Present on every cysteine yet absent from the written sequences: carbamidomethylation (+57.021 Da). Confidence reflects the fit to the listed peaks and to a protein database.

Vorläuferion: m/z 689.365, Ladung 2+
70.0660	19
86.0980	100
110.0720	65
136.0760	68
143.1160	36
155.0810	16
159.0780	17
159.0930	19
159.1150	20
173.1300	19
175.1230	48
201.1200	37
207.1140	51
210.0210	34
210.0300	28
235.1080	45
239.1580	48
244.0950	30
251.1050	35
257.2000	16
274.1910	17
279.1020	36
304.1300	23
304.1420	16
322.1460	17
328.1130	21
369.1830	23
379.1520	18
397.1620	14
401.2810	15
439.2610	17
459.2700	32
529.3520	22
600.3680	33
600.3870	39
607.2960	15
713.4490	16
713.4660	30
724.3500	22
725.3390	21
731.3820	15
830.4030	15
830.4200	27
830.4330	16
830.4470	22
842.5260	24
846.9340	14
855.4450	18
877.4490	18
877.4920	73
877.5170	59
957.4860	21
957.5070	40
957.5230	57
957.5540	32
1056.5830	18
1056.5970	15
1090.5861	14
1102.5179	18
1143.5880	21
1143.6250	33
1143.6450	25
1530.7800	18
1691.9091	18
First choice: YASVDEIAAVLAR
Conf.: very strong
Modifications: none | Elemental formula: C61H100N16O20 | Monoisotopic mass: 1376.7300 Da | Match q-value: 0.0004 | Order taken from the database: Y1-A2, A9-A12
Ions assigned:
70.0660	19 (unknown)
86.0980	100 (Imm-L/I)
110.0720	65 (unknown)
136.0760	68 (Imm-Y)
143.1160	36 (unknown)
155.0810	16 (unknown)
159.0780	17 (unknown)
159.0930	19 (unknown)
159.1150	20 (unknown)
173.1300	19 (unknown)
175.1230	48 (y1)
201.1200	37 (unknown)
207.1140	51 (a2)
210.0210	34 (unknown)
210.0300	28 (unknown)
235.1080	45 (b2)
239.1580	48 (unknown)
244.0950	30 (unknown)
251.1050	35 (unknown)
257.2000	16 (unknown)
274.1910	17 (unknown)
279.1020	36 (unknown)
304.1300	23 (b3-H2O)
304.1420	16 (unknown)
322.1460	17 (b3)
328.1130	21 (unknown)
369.1830	23 (unknown)
379.1520	18 (unknown)
397.1620	14 (unknown)
401.2810	15 (unknown)
439.2610	17 (unknown)
459.2700	32 (unknown)
529.3520	22 (y5)
600.3680	33 (unknown)
600.3870	39 (y6)
607.2960	15 (unknown)
713.4490	16 (unknown)
713.4660	30 (y7)
724.3500	22 (unknown)
725.3390	21 (unknown)
731.3820	15 (unknown)
830.4030	15 (unknown)
830.4200	27 (unknown)
830.4330	16 (unknown)
830.4470	22 (unknown)
842.5260	24 (y8)
846.9340	14 (unknown)
855.4450	18 (unknown)
877.4490	18 (unknown)
877.4920	73 (unknown)
877.5170	59 (unknown)
957.4860	21 (unknown)
957.5070	40 (unknown)
957.5230	57 (y9)
957.5540	32 (unknown)
1056.5830	18 (unknown)
1056.5970	15 (y10)
1090.5861	14 (unknown)
1102.5179	18 (unknown)
1143.5880	21 (unknown)
1143.6250	33 (unknown)
1143.6450	25 (y11)
1530.7800	18 (unknown)
1691.9091	18 (unknown)

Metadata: Sample from Streptomyces globisporus. Sample conditions: material: mycelium; setting: rhizosphere isolate of wild medicinal plants; medium: ISP-4 broth; time: 3 days growth; extract: intracellular proteins, tryptic digest. Cleavage enzyme: trypsin. The measurements were made on TripleTOF 5600.